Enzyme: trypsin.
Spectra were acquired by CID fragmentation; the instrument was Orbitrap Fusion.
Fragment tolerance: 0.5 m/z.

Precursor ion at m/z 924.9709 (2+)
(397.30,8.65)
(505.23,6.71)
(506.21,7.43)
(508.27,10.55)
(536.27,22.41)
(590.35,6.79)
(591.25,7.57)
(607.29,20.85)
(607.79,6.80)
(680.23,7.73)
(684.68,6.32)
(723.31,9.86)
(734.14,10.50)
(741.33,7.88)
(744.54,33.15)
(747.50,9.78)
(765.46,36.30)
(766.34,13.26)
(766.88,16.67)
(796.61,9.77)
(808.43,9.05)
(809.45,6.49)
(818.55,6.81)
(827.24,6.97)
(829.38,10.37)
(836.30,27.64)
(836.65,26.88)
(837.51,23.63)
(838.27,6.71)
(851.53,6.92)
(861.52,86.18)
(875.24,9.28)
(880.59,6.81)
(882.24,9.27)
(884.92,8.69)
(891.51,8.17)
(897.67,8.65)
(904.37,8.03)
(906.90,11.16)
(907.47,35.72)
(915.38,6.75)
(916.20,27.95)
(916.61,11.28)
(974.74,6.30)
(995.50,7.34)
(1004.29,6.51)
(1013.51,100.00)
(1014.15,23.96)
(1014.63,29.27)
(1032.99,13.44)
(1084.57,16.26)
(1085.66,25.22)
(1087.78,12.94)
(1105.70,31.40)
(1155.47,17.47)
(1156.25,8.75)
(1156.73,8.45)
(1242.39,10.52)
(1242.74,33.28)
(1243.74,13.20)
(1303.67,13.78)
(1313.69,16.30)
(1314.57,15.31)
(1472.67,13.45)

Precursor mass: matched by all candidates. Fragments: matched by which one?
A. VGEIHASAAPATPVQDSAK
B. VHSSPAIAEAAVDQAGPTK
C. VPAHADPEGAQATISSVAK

A. Matching b and y ions: 15 for A, 3 for B and 9 for C.

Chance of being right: 99%
Assigned peaks: [(744.54, "y7"), (1013.51, "y10"), (1084.57, "y11"), (1155.47, "y12"), (1242.74, "y13"), (1313.69, "y14"), (536.27, "b5"), (607.29, "b6"), (765.46, "b8"), (836.30, "b9"), (1004.29, "b11"), (1105.70, "b12"), (995.50, "y10-H2O"), (590.35, "b6-NH3"), (747.50, "b8-H2O"), (818.55, "b9-H2O"), (915.38, "b10-H2O"), (508.27, "a5"), (916.20, "prec-H2O²⁺"), (766.34, "b8 isotope"), (1243.74, "y13 isotope"), (1314.57, "y14 isotope")]